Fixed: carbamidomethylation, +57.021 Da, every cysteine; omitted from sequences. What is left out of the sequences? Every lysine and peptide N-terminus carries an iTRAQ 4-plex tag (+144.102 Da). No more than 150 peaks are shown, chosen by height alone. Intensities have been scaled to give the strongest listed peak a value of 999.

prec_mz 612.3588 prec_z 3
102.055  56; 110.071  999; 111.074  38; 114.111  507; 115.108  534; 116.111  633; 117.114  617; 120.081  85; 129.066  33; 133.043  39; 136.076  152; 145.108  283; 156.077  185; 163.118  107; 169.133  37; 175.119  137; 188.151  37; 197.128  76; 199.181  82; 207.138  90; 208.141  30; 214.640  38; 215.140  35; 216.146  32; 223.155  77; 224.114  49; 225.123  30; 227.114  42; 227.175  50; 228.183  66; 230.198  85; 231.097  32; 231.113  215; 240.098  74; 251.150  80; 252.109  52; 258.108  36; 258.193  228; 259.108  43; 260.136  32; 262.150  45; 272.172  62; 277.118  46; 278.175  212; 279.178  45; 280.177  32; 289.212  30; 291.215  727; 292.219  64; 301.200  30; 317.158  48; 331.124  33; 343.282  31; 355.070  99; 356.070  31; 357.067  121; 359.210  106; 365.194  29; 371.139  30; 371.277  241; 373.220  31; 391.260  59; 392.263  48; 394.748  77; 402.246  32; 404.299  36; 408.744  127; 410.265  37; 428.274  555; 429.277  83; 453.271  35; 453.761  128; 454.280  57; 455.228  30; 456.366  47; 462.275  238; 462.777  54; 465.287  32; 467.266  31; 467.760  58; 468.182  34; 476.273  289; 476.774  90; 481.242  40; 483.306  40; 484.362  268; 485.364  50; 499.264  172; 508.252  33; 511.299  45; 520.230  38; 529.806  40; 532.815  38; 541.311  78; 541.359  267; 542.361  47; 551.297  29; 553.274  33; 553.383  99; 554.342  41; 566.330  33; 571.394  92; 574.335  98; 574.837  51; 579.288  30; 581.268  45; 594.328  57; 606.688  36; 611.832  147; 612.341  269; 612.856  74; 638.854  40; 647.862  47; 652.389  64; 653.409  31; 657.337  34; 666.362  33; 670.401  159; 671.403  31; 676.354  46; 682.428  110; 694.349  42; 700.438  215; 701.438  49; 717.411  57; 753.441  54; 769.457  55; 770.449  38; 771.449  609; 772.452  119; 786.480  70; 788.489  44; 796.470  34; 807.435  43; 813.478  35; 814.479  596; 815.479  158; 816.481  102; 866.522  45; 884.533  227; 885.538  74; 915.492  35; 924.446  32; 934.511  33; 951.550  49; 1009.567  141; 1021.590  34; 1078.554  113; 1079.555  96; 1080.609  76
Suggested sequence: LILSENHLTELHK (99%)
Modifications: only the fixed ones | Formula: C77[13C]6H139N21[15N]2O23 | Intensity explained: 66% | Cleavages seen: 12 of 12 | Organism: Mus musculus | Observed mass: 1834.055 Da
Fragment ions: 110.071 = Imm-H | 291.215 = y1 | 116.111 = tag reporter | 117.114 = tag reporter | 771.449 = y5 | 814.479 = b6 | 428.274 = y2 | 115.108 = tag reporter | 114.111 = tag reporter | 476.273 = b7++ | 145.108 = intact tag | 484.362 = b3 | 541.359 = y3 | 371.277 = b2 | 258.193 = b1 | 884.533 = y6 | 700.438 = b5 | 670.401 = y4 | 815.479 = b6 M+1 | 772.452 = y5 M+1 | 682.428 = b5-H2O | 816.481 = b6 M+2 | 553.383 = b4-H2O | 574.335 = b9-H2O++ | 571.394 = b4 | 476.774 = b7++ M+1 | 230.198 = a1 | 429.277 = y2 M+1 | 199.181 = internal-IL-CO | 251.150 = internal-HL | 223.155 = internal-HL-CO | 197.128 = internal-LT-H2O | 885.538 = y6 M+1 | 786.480 = a6 | 292.219 = y1 M+1 | 652.389 = y4-H2O | 467.760 = b7-NH3++ | 102.055 = Imm-E | 753.441 = y5-H2O | 252.109 = internal-NH | 574.837 = b9-H2O++ M+1 | 485.364 = b3 M+1 | 227.175 = internal-IL | 701.438 = b5 M+1 | 224.114 = internal-NH-CO | 647.862 = b10++ | 542.361 = y3 M+1 | 456.366 = a3 | 676.354 = y10++ | 511.299 = y7++ | 866.522 = y6-H2O | 638.854 = b10-H2O++ | 481.242 = internal-HLTE | 111.074 = Imm-H M+1 | 532.815 = b8++ | 214.640 = y2++ | 410.265 = y2-H2O | 606.688 = parent-NH3+++ | 215.140 = internal-LT | 796.470 = b6-H2O | 468.182 = internal-SENH | 1021.590 = y7 | 934.511 = b7-NH3 | 331.124 = internal-SEN | 231.097 = internal-TE | 343.282 = a2 | 671.403 = y4 M+1 | 467.266 = b7-H2O++ | 365.194 = internal-NHL

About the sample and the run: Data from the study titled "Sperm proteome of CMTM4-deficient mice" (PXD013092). Species of origin: Mus musculus. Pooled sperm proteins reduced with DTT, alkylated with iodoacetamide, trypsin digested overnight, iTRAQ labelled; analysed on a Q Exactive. Sample conditions: material: sperm; itraq mix: Cmtm4 knockout and wild type. The protease used was trypsin. Spectra were acquired on Q Exactive.